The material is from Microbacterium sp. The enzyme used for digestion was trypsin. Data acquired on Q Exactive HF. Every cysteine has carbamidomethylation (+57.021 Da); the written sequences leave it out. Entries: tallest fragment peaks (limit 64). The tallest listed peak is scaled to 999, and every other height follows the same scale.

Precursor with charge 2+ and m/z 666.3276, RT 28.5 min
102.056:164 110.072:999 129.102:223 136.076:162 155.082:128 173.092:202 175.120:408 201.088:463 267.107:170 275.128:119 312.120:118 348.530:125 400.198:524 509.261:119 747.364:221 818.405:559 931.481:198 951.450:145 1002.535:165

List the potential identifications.
EAEALAETDQVR [0.99]

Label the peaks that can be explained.
102.06 a1; 173.09 a2; 175.12 y1; 201.09 b2; 312.12 b3-H2O; 747.36 y6; 818.41 y7; 931.48 y8; 1002.54 y9

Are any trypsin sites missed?
No missed sites.

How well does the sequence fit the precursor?
Calculated m/z: 666.3255; error: +3.1 ppm.